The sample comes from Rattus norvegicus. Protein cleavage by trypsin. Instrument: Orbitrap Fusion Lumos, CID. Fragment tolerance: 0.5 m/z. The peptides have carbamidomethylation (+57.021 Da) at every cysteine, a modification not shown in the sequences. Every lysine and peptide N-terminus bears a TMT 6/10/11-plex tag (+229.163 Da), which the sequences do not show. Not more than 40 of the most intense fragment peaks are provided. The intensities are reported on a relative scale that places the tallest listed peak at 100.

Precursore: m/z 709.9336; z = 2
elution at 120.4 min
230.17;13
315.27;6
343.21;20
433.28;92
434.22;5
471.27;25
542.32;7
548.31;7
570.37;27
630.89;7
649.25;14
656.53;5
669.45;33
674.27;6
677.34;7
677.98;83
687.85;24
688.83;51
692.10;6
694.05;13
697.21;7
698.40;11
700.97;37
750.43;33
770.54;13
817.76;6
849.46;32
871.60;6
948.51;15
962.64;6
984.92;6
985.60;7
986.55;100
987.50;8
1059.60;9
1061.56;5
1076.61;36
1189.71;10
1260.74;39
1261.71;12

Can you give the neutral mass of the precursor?
(m/z − 1.00728) × 2 = 1417.853 Da.

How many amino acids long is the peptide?
The peptide is 9 residues long.

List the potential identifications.
1. IQVVTTDGK (confidence 0.99)

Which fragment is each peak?
315.27 (a1); 343.21 (b1); 433.28 (y2); 434.22 (y2 13C); 471.27 (b2); 542.32 (a3); 548.31 (y3); 570.37 (b3); 649.25 (y4); 669.45 (b4); 700.97 (p-H2O++); 750.43 (y5); 770.54 (b5); 849.46 (y6); 871.60 (b6); 948.51 (y7); 986.55 (b7); 987.50 (b7 13C); 1059.60 (y8-NH3); 1076.61 (y8)

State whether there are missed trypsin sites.
Zero missed sites.

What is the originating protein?
Dihydropteridine reductase (Qdpr, P11348), residues 225 to 233.

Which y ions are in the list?
y2, y3, y4, y5, y6, y7 and y8.

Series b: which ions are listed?
b1, b2, b3, b4, b5, b6 and b7.